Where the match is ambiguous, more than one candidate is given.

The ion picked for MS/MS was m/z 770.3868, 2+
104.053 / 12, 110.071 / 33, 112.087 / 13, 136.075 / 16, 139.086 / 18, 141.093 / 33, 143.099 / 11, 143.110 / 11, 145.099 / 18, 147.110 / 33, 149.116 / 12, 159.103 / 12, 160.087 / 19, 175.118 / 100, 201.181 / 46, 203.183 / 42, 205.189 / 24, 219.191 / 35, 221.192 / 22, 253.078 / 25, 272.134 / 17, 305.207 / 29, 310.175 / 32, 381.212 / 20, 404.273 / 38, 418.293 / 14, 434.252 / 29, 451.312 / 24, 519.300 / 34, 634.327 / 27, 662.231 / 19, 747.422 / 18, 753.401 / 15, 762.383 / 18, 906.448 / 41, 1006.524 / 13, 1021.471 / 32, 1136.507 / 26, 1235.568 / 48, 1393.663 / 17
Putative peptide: [iTRAQ8plex]-VN[Deamidated]DQLMMVER
Conf.: confident
Molecular formula: C57[13C]7H110N17[15N]O21S2 | Backbone bonds with an ion: 6 of 9 | Order not shown by the fragments: L5-M6, M7-E9
Fragment matches: y(1) = 175.118; y(7) = 906.448; y(8) = 1021.471; y(9) = 1136.507; b(1) = 404.273; b(2) = 519.300; b(3) = 634.327; b(4) = 762.383; b(6) = 1006.524; immonium M = 104.053; immonium R-17 = 112.087

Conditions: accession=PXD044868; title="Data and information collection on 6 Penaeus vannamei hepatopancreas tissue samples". The sample was taken from Penaeus vannamei. Experimental condition: material: hepatopancreas; treatment: white spot syndrome virus infection; time: 12 h post infection. For digestion, trypsin was used. Instrument of acquisition: Q Exactive HF.